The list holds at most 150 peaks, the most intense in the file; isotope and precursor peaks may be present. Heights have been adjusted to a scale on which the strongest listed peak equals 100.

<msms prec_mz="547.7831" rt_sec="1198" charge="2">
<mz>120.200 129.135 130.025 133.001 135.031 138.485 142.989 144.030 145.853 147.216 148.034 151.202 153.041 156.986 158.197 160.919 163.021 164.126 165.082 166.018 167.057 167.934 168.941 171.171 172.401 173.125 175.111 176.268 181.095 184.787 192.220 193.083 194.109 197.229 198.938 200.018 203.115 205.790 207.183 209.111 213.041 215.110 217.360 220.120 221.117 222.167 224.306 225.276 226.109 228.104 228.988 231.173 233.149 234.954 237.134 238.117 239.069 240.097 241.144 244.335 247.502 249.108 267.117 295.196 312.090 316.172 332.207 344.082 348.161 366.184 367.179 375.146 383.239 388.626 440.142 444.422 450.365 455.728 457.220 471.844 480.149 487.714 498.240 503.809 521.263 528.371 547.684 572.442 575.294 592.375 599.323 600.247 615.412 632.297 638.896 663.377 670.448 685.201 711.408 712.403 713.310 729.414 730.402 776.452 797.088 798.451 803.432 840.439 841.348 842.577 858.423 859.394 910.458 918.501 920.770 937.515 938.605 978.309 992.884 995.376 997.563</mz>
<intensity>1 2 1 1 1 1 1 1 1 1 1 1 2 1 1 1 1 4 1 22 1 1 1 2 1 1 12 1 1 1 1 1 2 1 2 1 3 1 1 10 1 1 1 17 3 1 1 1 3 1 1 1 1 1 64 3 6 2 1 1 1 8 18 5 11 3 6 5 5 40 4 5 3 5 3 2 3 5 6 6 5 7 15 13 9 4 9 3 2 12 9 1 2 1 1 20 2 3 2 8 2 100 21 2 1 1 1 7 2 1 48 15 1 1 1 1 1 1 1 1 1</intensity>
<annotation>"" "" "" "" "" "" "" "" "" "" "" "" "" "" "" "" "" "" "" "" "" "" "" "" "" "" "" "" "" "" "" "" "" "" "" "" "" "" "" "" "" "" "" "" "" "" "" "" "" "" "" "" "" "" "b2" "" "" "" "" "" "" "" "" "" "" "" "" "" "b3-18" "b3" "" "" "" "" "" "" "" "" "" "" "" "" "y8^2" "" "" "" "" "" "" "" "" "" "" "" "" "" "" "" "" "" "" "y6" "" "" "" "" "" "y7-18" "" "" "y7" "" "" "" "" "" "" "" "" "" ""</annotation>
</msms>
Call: VHEPQETVR, probability 90%
Modifications: none
Chemical formula: C46H75N15O16
Calculated monoisotopic mass: 1093.5516 Da
Precursor mass error: +0.0 ppm
Share of listed intensity explained: 42%
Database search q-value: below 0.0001
Source protein: CTP synthase (pyrG, A0QYQ7)
Taxon: Mycolicibacterium smegmatis
Neutral mass: 1093.552 Da
Order not fixed by the main ion series: P4-R9

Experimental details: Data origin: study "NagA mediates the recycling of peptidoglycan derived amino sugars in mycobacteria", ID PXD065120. Species of origin: Mycolicibacterium smegmatis. Conditions of this sample: material: whole cells; medium: Middlebrook 7H9; time: mid-exponential phase (OD600 0.8); genotype: wild type. Digestion enzyme: trypsin. Spectrometer: Orbitrap Fusion.